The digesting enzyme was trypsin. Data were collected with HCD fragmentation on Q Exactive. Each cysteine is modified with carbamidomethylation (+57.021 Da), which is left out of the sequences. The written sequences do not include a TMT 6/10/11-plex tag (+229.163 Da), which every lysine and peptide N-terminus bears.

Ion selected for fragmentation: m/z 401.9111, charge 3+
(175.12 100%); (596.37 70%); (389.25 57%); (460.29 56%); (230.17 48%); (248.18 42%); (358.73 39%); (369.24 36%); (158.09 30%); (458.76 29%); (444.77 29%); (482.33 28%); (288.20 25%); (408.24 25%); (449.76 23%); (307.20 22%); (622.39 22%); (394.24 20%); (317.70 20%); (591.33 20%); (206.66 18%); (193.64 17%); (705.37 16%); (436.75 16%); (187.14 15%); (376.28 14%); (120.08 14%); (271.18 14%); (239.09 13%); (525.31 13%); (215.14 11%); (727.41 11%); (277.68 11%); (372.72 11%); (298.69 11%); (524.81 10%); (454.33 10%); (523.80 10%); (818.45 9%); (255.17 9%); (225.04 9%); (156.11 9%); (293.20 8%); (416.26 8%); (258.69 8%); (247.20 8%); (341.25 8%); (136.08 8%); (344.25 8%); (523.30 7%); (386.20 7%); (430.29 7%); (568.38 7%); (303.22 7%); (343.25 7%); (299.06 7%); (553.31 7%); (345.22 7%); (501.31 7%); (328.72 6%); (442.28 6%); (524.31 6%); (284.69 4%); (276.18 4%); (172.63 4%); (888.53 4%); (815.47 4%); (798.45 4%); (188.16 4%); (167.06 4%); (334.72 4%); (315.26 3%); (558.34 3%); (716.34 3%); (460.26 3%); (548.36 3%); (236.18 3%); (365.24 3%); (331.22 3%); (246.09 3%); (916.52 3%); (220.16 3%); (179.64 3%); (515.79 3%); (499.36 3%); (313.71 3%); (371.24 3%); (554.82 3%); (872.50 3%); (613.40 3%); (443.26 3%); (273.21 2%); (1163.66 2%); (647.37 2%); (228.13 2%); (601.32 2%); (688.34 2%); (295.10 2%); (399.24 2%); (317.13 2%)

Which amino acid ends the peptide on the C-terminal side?
That is arginine (R).

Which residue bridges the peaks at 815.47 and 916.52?
Gap: 101.05 | Match: threonine (T) | Residue mass: 101.05

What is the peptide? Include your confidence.
RLNMATLR [0.99]

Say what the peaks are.
175.12 = y1, 596.37 = b3-NH3, 389.25 = y3, 460.29 = y4, 230.17 = whole tag, 158.09 = y1-NH3, 458.76 = b6^2+, 482.33 = b2-NH3, 288.20 = y2, 408.24 = b5^2+, 449.76 = b6-H2O^2+, 307.20 = b3^2+, 591.33 = y5, 193.64 = b1^2+, 705.37 = y6, 187.14 = TL-CO internal, 271.18 = y2-NH3, 215.14 = TL internal, 727.41 = b4-NH3, 372.72 = b4^2+, 298.69 = b3-NH3^2+, 818.45 = y7, 442.28 = y4-H2O, 888.53 = a6, 815.47 = b5, 798.45 = b5-NH3, 246.09 = NM internal, 916.52 = b6, 499.36 = b2, 371.24 = y3-H2O, 613.40 = b3, 443.26 = y4-NH3, 228.13 = LN internal, 688.34 = y6-NH3, 399.24 = b5-H2O^2+, 317.13 = NMA internal

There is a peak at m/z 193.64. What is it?
Identity of m/z 193.64: b1^2+ - the first residue (R), charge 2+.

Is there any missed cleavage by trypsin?
The missed-cleavage count is 1, with no cut after R1.